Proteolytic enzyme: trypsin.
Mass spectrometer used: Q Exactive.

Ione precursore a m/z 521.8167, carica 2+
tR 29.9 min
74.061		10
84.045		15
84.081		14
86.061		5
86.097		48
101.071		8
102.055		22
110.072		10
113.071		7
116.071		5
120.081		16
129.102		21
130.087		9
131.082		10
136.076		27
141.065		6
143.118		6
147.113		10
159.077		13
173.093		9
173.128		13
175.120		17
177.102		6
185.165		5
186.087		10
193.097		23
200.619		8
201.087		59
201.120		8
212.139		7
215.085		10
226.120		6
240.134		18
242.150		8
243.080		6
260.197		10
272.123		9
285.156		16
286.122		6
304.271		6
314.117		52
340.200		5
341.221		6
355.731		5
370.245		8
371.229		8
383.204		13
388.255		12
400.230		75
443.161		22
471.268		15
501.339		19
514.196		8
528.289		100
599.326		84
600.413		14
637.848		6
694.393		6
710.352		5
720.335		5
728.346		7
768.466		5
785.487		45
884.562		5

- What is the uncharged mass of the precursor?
  1041.619 Da, obtained as 2 × (m/z − 1.00728).

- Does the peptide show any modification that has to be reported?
  The answer is no.

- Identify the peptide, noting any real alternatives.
  1) GTVGQVIQLK - very high, 99%

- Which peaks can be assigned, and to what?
  147.113  y1
260.197  y2
388.255  y3
501.339  y4
600.413  y5
785.487  y7
884.562  y8
159.077  b2
129.102  y1-H2O
130.087  y1-NH3
370.245  y3-H2O
371.229  y3-NH3
768.466  y7-NH3
141.065  b2-H2O
240.134  b3-H2O
131.082  a2
285.156  int(VGQ)
341.221  int(QVI)
74.061  immonium T
84.045  immonium Q-NH3
84.081  immonium K-NH3
86.097  immonium L/I
101.071  immonium Q

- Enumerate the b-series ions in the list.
  b2.

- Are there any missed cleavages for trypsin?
  There are none.